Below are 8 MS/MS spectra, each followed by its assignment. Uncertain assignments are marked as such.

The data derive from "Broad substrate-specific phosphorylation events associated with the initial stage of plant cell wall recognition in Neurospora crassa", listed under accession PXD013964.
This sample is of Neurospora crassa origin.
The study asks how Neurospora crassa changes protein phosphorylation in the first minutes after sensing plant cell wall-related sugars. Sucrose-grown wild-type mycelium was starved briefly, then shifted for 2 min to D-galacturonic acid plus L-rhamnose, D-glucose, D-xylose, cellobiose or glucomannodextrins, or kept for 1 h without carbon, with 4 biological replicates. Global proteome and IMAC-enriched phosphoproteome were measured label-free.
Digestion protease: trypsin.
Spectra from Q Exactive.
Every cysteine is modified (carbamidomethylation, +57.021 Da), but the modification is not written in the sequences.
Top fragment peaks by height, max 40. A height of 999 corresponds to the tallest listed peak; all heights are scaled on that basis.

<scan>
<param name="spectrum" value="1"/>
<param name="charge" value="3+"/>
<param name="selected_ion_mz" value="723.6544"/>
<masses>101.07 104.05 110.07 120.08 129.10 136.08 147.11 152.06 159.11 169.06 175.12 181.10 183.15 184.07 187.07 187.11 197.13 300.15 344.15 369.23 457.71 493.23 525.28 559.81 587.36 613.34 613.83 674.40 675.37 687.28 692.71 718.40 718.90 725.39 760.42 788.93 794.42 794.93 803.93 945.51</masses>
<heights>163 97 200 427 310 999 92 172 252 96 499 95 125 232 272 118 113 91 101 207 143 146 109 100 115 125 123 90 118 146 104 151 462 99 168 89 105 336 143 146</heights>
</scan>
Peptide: RHDYDVQAMETSISS[Phospho]PPR
How sure: 60%
Not ruled out: RHDYDVQAMETSIS[Phospho]SPPR (prob. 20%); RHDYDVQAMETS[Phospho]ISSPPR (prob. 5%)
Too few site-determining ions to place the modification firmly.
Measured neutral mass: 2167.941 Da
Fragment assignments for the first candidate: y1 at 175.12, y3 at 369.23, b5 at 687.28, b5++ at 344.15, b7++ at 457.71, b8++ at 493.23, y5-H3PO4 at 525.28, y7-H3PO4 at 725.39, immonium Q at 101.07, immonium M at 104.05, immonium H at 110.07, immonium Y at 136.08

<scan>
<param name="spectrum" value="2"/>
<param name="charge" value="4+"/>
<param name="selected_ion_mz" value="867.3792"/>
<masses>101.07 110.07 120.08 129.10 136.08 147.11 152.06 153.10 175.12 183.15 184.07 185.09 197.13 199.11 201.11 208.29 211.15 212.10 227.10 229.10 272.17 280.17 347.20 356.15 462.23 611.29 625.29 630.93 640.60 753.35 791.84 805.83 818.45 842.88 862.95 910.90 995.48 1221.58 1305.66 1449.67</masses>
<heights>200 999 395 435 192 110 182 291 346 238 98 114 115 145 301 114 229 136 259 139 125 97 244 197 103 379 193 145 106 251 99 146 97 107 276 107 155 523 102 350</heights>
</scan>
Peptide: LPS[Phospho]EGGSGHDAHQLEEGHVPMPEEIQYDTAR
How sure: 50%
Not ruled out: LPSEGGS[Phospho]GHDAHQLEEGHVPMPEEIQYDTAR (prob. 40%)
Too few site-determining ions to place the modification firmly.
Measured neutral mass: 3465.488 Da
Fragment assignments for the first candidate: y1 at 175.12, y3 at 347.20, y4 at 462.23, y5 at 625.29, y6 at 753.35, y8 at 995.48, y10 at 1221.58, y10++ at 611.29, y12 at 1449.67, b2 at 211.15, b3-H3PO4 at 280.17, b18-H3PO4++ at 910.90, a2 at 183.15, internal VP at 197.13, internal PE-CO at 199.11, internal PM-CO at 201.11, internal PE at 227.10, internal PM at 229.10, internal PEE at 356.15, immonium Q at 101.07, immonium H at 110.07, immonium Y at 136.08

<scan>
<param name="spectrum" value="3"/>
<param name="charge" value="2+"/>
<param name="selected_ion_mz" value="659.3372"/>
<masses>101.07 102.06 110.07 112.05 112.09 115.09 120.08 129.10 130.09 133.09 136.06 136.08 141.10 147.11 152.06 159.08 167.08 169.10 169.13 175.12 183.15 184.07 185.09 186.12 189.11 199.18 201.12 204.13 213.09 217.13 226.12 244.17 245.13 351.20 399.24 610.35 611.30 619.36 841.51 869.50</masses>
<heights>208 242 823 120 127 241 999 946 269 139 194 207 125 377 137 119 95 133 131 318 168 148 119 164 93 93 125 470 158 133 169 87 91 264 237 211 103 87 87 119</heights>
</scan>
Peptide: RKSS[Phospho]LPFAFGK
How sure: 50%
Not ruled out: RKS[Phospho]SLPFAFGK (prob. 40%)
Too few site-determining ions to place the modification firmly.
Measured neutral mass: 1316.660 Da
Fragment assignments for the first candidate: y1 at 147.11, y2 at 204.13, y3 at 351.20, y1-H2O at 129.10, y1-NH3 at 130.09, y2-H2O at 186.12, b8-H3PO4 at 869.50, precursor-H3PO4++ at 610.35, immonium R-NH3 at 112.09, immonium F at 120.08

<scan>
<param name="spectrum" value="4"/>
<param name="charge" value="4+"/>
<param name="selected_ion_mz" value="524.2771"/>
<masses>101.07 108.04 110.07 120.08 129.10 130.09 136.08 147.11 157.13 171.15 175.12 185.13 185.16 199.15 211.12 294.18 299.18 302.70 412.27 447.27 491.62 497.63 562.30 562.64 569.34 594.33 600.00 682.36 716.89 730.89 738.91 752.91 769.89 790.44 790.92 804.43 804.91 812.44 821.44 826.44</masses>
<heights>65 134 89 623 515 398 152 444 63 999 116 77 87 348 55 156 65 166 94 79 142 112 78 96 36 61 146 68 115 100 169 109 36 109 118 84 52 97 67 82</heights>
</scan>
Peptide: VVIAARPTS[Phospho]AQGGRPTSAFK
How sure: 20%
Not ruled out: VVIAARPTSAQGGRPTS[Phospho]AFK (prob. 20%); VVIAARPT[Phospho]SAQGGRPTSAFK (prob. 10%); VVIAARPTSAQGGRPT[Phospho]SAFK (prob. 10%)
Too few site-determining ions to place the modification firmly.
Measured neutral mass: 2093.079 Da
Fragment assignments for the first candidate: y1 at 147.11, y2 at 294.18, b2 at 199.15, y1-H2O at 129.10, y1-NH3 at 130.09, a2 at 171.15, internal IA-CO at 157.13, internal IA at 185.13, internal AAR at 299.18, internal IAAR at 412.27, immonium Q at 101.07, immonium F at 120.08

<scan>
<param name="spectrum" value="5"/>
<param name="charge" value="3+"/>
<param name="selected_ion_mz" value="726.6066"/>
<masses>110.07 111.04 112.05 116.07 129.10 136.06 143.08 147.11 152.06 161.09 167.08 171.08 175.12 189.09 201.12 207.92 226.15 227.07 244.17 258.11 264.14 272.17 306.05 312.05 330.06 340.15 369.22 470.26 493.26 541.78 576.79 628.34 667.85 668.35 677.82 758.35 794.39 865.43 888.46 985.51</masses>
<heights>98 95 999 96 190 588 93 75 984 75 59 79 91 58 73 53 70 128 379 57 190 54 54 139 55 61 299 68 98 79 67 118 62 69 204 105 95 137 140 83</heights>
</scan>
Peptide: STTGS[Phospho]DS[Phospho]DDTSVASSNHPPR
How sure: 25%
Not ruled out: STT[Phospho]GS[Phospho]DSDDTSVASSNHPPR (prob. 15%); STT[Phospho]GSDS[Phospho]DDTSVASSNHPPR (prob. 10%); S[Phospho]TTGS[Phospho]DSDDTSVASSNHPPR (prob. 5%)
Too few site-determining ions to place the modification firmly.
Measured neutral mass: 2176.798 Da
Fragment assignments for the first candidate: y1 at 175.12, y2 at 272.17, y3 at 369.22, y7 at 794.39, y8 at 865.43, y11++ at 576.79, b2 at 189.09, b2-H2O at 171.08, a2 at 161.09, immonium H at 110.07

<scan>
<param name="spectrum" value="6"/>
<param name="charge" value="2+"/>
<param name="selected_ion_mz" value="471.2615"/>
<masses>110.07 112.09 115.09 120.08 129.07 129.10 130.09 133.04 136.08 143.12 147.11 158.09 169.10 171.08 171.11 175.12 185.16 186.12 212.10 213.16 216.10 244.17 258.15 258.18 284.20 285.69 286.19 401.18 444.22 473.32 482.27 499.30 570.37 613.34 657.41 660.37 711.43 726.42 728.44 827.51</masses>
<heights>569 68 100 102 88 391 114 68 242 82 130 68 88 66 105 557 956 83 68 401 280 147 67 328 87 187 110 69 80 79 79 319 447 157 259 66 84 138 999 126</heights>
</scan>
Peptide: TNINPNIR
How sure: 99%
Modifications: none
Elemental formula: C39H68N14O13
Bond coverage: 4 of 7
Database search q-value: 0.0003
Measured neutral mass: 940.508 Da
Residues whose order the peaks leave open: T1-N2, P5-I7
Fragment assignments: y1 at 175.12, y4 at 499.30, y5 at 613.34, y6 at 726.42, b2 at 216.10, y1-NH3 at 158.09, y4-NH3 at 482.27, immonium R-NH3 at 112.09

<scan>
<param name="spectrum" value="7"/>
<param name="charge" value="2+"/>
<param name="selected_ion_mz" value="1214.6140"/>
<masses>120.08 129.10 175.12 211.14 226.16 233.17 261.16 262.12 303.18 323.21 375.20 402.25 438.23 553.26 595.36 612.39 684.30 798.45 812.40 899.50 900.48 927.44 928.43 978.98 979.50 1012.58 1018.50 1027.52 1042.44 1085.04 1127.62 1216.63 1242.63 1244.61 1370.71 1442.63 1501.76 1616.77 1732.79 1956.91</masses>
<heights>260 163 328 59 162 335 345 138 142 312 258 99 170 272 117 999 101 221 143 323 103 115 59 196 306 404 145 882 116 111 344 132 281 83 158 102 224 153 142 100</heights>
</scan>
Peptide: IFNPPKDDMKDDITGEPLVQR
How sure: 99%
Modifications: none
Elemental formula: C106H170N28O35S
Bond coverage: 14 of 20
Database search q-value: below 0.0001
Measured neutral mass: 2427.213 Da
Residues whose order the peaks leave open: I1-F2, P5-D8, G15-E16, P17-L18
Fragment assignments: y1 at 175.12, y2 at 303.18, y3 at 402.25, y5 at 612.39, y7 at 798.45, y8 at 899.50, y9 at 1012.58, y10 at 1127.62, y11 at 1242.63, y12 at 1370.71, y13 at 1501.76, y17++ at 978.98, y18++ at 1027.52, b2 at 261.16, b3 at 375.20, y5-NH3 at 595.36, y18-H2O++ at 1018.50, a2 at 233.17, internal PL at 211.14, internal PK at 226.16, internal FN at 262.12, internal PPK at 323.21, internal PPKD at 438.23, internal PPKDD at 553.26, internal PPKDDM at 684.30, immonium F at 120.08

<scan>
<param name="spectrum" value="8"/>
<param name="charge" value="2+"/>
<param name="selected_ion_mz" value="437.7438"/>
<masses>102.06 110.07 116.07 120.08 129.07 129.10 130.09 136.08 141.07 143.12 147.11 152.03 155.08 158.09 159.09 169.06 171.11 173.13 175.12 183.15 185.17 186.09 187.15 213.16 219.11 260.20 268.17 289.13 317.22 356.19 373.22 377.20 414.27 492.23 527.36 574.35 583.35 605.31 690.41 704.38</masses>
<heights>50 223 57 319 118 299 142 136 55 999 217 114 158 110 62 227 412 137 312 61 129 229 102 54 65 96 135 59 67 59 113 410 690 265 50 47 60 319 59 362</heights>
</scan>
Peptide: AVVLDAMR
How sure: 99%
Modifications: none
Elemental formula: C37H67N11O11S
Bond coverage: 5 of 7
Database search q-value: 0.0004
Measured neutral mass: 873.473 Da
Residues whose order the peaks leave open: A1-V2, A6-M7
Fragment assignments: y1 at 175.12, y3 at 377.20, y4 at 492.23, y5 at 605.31, y6 at 704.38, b2 at 171.11, y1-NH3 at 158.09, y2-NH3 at 289.13, a2 at 143.12, internal VL-CO at 185.17, internal VL at 213.16